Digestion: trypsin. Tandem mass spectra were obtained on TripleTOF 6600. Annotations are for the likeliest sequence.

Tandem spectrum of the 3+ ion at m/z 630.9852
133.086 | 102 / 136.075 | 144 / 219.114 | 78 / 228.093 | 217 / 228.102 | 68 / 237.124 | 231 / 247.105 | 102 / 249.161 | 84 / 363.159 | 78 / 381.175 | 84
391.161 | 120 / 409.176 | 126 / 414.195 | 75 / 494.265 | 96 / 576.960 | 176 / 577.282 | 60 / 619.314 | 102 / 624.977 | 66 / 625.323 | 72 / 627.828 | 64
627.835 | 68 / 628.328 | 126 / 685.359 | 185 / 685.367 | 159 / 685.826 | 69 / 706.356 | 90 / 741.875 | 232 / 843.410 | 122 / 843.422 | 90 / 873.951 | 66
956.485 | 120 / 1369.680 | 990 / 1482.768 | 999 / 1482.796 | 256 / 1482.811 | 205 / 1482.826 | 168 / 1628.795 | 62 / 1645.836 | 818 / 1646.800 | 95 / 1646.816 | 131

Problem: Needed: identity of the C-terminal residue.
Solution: Residue: lysine (K).

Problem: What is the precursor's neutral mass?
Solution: 1889.934 Da, where the mass equals 3 times (m/z − 1.00728).

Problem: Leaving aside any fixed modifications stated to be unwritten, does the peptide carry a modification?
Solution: No.

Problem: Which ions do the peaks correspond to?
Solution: 706.356 = y6, 843.410 = y7, 956.485 = y8, 627.835 = y11^2+, 1369.680 = y12, 685.359 = y12^2+, 1482.768 = y13, 741.875 = y13^2+, 1645.836 = y14, 873.951 = y15^2+, 409.176 = b4, 619.314 = y11-17^2+, 1628.795 = y14-17, 228.102 = b3-18, 391.161 = b4-18, 685.826 = b13-17^2+, 381.175 = a4, 624.977 = p-18^3+, 625.323 = p-17^3+, 414.195 = int(IDGQ), 136.075 = imm Y, 1646.816 = y14 isotope

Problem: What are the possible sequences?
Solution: GSTYIDGQLIHMATQQK
Reliability: high
Other contenders: nothing close